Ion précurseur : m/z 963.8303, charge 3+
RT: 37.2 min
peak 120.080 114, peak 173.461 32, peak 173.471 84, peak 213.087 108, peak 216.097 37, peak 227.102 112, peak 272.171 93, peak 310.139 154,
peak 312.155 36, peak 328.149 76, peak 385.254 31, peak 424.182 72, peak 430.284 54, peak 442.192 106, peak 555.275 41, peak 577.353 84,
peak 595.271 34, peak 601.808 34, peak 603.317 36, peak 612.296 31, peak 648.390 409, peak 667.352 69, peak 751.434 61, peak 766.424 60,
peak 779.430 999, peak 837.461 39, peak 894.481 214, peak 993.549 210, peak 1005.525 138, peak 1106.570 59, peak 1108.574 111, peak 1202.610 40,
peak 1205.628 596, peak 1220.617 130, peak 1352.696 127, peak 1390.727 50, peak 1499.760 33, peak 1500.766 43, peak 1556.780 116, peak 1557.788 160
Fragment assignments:
  272.171 y2
  385.254 y3
  766.424 y6
  837.461 y7
  894.481 y8
  993.549 y9
  1108.574 y10
  1205.628 y11
  603.317 y11 2+
  1352.696 y12
  1499.760 y13
  1556.780 y14
  430.284 b2
  577.353 b3
  648.390 b4
  779.430 b5
  1005.525 b7
  1106.570 b8
  1220.617 b9
  1390.727 b11
  1202.610 b9-H2O
  751.434 a5
  213.087 internal PD
  216.097 internal TN
  227.102 internal PE
  310.139 internal PET-H2O
  312.155 internal PDV
  328.149 internal PET
  442.192 internal PETN
  555.275 internal PETNI
  612.296 internal PETNIG
  120.080 imm. F
  1500.766 y13 iso1
  1557.788 y14 iso1
Candidate: [TMT6plex]-TVFAMPETNIGFFPDVGASFFLPR, probability 99%
Modifications: a TMT 6/10/11-plex tag on the N-terminus
Calculated mass: 2888.4774 Da
Matched intensity: 94%
Protein: 3-hydroxyisobutyryl-CoA hydrolase (CTHT_0061360, G0SFA5)
Position in protein: 205-228
Order not shown by the fragments: T1-V2, P6-E7, S19-F21, P23-R24

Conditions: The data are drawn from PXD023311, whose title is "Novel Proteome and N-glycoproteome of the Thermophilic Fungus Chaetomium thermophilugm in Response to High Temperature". Species sampled: Thermochaetoides thermophila. Recorded for this sample: strain: CGMCC 3.17990; material: mycelium; medium: CCM medium; time: 3 days growth; temperature: 30, 50 and 55 °C mixed in one TMT set; fraction: 8. Digested with trypsin. Instrument and fragmentation method: Q Exactive Plus, HCD.